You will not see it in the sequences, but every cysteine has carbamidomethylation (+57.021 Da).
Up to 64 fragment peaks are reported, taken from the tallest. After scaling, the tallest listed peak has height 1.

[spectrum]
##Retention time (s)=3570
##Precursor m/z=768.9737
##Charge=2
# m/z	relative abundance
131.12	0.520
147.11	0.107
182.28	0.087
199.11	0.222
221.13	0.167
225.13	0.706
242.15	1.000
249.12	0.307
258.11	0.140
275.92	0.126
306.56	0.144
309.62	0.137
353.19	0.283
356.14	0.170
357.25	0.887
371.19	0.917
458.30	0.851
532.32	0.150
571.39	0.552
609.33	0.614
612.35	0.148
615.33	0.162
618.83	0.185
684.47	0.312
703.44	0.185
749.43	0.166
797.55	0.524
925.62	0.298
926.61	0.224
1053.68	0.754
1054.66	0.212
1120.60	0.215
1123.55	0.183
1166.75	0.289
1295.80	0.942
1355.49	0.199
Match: LQELQQIIITPIK
Posterior probability: 99%
Modifications: none; Molecular formula: C71H125N17O20; Precursor error: +2.7 ppm; Intensity explained: 68%; From protein: Protein Smaug homolog 2 (SAMD4B, Q5PRF9); Residues whose order the peaks leave open: L1-Q2, P11-I12
Peak assignments:
mz,ion
147.11,y1
199.11,internal-TP
225.13,b2-17
242.15,b2
258.11,internal-QE
353.19,b3-18
357.25,y3
371.19,b3
458.30,y4
571.39,y5
612.35,b5
684.47,y6
797.55,y7
925.62,y8
1053.68,y9
1166.75,y10
1295.80,y11

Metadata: The sample was taken from Homo sapiens. Precursors were fragmented using HCD.